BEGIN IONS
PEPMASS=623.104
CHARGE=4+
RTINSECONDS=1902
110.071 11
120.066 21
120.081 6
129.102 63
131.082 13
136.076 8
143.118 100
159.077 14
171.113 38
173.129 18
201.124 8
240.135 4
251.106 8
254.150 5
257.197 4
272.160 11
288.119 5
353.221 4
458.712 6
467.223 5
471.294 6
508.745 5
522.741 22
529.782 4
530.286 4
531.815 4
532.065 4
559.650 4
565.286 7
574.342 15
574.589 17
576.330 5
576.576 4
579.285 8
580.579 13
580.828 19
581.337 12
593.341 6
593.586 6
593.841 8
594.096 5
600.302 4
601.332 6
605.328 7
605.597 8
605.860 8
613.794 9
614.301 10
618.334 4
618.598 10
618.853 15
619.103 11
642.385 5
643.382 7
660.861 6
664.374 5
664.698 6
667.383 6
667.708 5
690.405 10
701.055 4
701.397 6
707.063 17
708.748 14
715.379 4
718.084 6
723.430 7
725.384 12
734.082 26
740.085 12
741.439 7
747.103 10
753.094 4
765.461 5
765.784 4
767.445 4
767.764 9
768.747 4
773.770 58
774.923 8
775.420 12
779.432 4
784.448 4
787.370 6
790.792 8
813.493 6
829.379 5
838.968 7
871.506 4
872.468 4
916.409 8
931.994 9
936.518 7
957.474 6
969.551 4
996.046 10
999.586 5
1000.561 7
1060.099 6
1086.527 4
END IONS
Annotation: 120.07 is y1, 143.12 is a2, 171.11 is b2, 251.11 is y2, 254.15 is b3-H2O, 272.16 is b3, 353.22 is b4-H2O, 471.29 is b9++, 559.65 is y14+++, 580.58 is y20++++, 580.83 is y20++++ 13C, 618.60 is precursor-H2O++++, 618.85 is precursor-NH3++++, 619.10 is precursor-NH3++++ 13C, 660.86 is y11++, 664.37 is y17+++, 707.06 is y18+++, 723.43 is b19+++, 725.38 is y12++, 740.09 is y19+++, 747.10 is b20+++, 773.77 is y20+++, 774.92 is y13++, 775.42 is y13++ 13C, 790.79 is b21+++, 813.49 is b8, 838.97 is y14++, 931.99 is y16++, 996.05 is y17++, 1060.10 is y18++
Proposed peptide: AVTVKKADKVEQRKLLEKCAMT
Estimated confidence: very strong
Not ruled out: n/a
Mods: none; Formula: C107H193N31O32S2; Theoretical neutral mass: 2488.3869 Da; Explained intensity: 45%; Cleavages seen: 12 of 21; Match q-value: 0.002

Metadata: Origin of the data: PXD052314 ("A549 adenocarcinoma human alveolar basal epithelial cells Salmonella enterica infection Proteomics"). Species in the dataset: Escherichia coli and Homo sapiens. Recorded for this sample: strain: A549; material: cells. Digestion protocol: none (no protease). Mass spectrometer Orbitrap Exploris 480, fragmentation HCD.